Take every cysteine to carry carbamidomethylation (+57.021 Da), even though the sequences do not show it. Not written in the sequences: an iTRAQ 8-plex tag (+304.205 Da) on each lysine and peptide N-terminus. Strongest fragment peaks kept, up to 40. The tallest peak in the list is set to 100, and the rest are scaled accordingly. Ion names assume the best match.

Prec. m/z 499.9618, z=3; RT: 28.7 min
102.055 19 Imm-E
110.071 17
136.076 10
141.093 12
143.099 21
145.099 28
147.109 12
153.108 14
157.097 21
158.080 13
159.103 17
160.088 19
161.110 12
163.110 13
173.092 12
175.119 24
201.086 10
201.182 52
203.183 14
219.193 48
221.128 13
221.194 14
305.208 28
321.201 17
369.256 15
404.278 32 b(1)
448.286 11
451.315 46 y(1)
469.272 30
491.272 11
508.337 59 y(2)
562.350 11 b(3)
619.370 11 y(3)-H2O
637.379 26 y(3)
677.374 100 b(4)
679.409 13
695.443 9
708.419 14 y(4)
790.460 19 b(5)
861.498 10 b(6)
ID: VGTDIAEGK (prob. 99%)
Theoretical neutral mass: 1496.8660 Da
Precursor mass error: -1.6 ppm
Bond coverage: 7 of 8
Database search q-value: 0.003
Source protein: Farnesyl diphosphate synthase (C7M84_019010, A0A3R7LZE8)
Residues: 91-99
Species: Penaeus vannamei

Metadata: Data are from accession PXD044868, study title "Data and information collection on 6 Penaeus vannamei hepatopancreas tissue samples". Taxon: Penaeus vannamei. Conditions of this sample: material: hepatopancreas; treatment: white spot syndrome virus infection; time: 12 h post infection. The digestion used trypsin. Measured on Q Exactive HF.